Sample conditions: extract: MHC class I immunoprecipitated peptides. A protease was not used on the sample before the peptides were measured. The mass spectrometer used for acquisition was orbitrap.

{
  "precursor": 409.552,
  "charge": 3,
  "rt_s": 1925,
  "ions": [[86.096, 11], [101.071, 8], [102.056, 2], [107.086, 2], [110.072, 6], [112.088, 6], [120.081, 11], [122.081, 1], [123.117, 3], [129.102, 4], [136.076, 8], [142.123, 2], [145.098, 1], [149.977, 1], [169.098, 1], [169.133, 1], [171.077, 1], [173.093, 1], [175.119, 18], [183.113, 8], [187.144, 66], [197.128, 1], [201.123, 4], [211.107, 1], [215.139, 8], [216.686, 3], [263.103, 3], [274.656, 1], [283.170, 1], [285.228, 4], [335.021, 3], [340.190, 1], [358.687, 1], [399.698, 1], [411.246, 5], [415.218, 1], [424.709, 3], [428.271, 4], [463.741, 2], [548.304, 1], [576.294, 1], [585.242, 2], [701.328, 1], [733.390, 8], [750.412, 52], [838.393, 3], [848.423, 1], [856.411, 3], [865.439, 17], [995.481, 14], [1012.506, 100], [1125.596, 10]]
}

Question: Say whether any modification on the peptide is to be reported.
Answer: None to report.

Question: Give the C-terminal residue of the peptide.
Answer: Arginine, R.

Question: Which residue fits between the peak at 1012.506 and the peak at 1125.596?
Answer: With a residue mass of 113.084, leucine or isoleucine (L/I) matches the gap of 113.090.

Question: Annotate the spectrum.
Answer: 175.119 y1, 428.271 y3, 283.170 y4++, 340.190 y5++, 750.412 y6, 865.439 y7, 1012.506 y8, 1125.596 y9, 215.139 b2, 411.246 y3-NH3, 548.304 y4-NH3, 274.656 y4-NH3++, 733.390 y6-NH3, 424.709 y7-NH3++, 995.481 y8-NH3, 197.128 b2-H2O, 187.144 a2, 263.103 internal FD, 86.096 imm(L/I), 110.072 imm(H), 112.088 imm(R-NH3), 120.081 imm(F)

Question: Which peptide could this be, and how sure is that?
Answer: TLFDANHPRR
Posterior probability: 0.99
Next best: -

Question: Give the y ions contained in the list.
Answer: y1, y3, y4, y5, y6, y7, y8 and y9.

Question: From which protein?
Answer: Membrane protein FAM174A (FAM174A, Q8TBP5), residues 181 to 190.

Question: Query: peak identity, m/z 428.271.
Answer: m/z 428.271 is assigned as y3, that is, the last 3 residues (PRR), charge 1+.